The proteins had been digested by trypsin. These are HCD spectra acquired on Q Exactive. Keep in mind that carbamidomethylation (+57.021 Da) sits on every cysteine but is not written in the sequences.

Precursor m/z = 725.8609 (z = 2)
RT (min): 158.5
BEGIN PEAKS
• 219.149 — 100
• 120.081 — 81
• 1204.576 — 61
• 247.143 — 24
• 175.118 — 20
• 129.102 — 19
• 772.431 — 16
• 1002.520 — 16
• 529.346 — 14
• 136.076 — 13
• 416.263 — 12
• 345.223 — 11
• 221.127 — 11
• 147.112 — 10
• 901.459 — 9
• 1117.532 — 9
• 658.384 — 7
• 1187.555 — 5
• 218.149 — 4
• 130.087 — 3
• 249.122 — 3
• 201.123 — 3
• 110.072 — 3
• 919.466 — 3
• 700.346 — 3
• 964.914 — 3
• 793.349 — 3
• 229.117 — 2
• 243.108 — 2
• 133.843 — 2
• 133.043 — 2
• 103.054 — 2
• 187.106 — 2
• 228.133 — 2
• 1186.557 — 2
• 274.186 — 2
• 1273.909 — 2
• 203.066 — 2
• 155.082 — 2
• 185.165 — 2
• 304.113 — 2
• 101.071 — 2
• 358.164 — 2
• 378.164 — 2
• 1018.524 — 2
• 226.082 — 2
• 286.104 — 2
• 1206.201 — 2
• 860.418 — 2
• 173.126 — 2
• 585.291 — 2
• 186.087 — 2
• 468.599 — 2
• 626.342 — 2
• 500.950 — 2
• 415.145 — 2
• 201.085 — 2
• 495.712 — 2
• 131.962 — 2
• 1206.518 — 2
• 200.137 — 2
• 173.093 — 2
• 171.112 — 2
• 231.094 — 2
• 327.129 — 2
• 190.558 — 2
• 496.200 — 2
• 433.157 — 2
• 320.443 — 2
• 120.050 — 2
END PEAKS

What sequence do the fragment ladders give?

Precursor m/z = 725.8609, charge = 2+, neutral mass = 1449.707 Da.

y ions read from the C-terminal end; the starting point is water plus a proton (19.018):
y1 175.118: +156.100 = R
y2 274.186: +99.068 = V
y3 345.223: +71.037 = A
y4 416.263: +71.040 = A
y5 529.346: +113.083 = L/I
y6 658.384: +129.038 = E
y7 772.431: +114.047 = N
y8 901.459: +129.028 = E
y9 1002.520: +101.061 = T
y10 1117.532: +115.012 = D
y11 1204.576: +87.044 = S
From the last y ion up to MH+: 246.14 = possibly F + V

Starting from a proton (1.007), the b series reads from the N-terminus:
b2 247.143: +246.136 = possibly F + V
b(n) 793.349: +546.206 = a gap (residues unknown)

Reading, N- to C-terminus: [gap 246.136]SDTENELAAVR (unresolved stretches are given as masses). L = Leu or Ile.

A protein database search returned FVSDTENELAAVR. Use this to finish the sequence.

246.136: FV, 246.137 by calculation
Its calculated mass is 1449.710 Da, and the precursor gives 1449.707.

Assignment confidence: 99%
Fragment annotation: {"175.118": "y1", "274.186": "y2", "345.223": "y3", "416.263": "y4", "529.346": "y5", "658.384": "y6", "772.431": "y7", "901.459": "y8", "1002.520": "y9", "1117.532": "y10", "1204.576": "y11", "247.143": "b2", "793.349": "b7", "1186.557": "y11-H2O", "1187.555": "y11-NH3", "219.149": "a2", "171.112": "int(AV)", "187.106": "int(VS)", "203.066": "int(SD)", "231.094": "int(TE)", "286.104": "int(SDT-H2O)", "304.113": "int(SDT)", "433.157": "int(SDTE)", "120.081": "F immonium"}